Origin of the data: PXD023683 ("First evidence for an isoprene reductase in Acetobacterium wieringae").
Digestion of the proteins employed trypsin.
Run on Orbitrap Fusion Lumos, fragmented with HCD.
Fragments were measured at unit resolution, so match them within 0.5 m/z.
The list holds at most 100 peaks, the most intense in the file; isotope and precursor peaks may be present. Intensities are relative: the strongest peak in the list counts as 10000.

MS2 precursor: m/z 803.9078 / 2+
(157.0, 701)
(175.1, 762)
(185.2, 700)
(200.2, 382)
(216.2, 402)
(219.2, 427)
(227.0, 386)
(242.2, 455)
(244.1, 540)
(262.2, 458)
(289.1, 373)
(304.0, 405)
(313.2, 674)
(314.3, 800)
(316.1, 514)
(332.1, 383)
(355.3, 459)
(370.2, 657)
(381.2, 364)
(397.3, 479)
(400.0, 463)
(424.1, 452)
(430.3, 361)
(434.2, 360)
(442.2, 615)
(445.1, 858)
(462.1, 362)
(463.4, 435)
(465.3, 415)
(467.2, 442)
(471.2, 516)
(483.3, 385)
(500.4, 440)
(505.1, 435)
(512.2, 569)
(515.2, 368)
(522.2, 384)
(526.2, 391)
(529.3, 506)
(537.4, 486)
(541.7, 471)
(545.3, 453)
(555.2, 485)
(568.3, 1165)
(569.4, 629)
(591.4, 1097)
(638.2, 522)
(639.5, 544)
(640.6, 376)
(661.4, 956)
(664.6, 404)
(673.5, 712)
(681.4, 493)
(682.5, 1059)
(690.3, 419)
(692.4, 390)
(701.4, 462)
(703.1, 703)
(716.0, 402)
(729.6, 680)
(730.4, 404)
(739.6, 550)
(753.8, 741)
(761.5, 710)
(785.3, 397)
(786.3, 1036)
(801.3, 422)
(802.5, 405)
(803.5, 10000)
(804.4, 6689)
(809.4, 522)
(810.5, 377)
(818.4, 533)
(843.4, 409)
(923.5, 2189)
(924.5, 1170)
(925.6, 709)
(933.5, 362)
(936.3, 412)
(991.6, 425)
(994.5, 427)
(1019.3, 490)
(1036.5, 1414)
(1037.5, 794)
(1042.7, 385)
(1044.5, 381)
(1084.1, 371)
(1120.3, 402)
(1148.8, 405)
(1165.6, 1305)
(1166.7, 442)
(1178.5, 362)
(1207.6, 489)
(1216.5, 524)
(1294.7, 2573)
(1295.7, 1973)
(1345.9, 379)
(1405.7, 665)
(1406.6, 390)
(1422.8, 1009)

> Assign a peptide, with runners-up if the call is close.
ALQEELNQLTYER, 0.99

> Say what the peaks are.
* 1294.7 = y10
* 923.5 = y7
* 1295.7 = y10+i
* 1036.5 = y8
* 1165.6 = y9
* 924.5 = y7+i
* 568.3 = y4
* 1422.8 = y11
* 1037.5 = y8+i
* 175.1 = y1
* 185.2 = b2
* 313.2 = b3
* 1405.7 = y11-17
* 442.2 = b4
* 809.4 = y6
* 681.4 = y5
* 467.2 = y3
* 1166.7 = y9+i
* 1406.6 = y11-17+i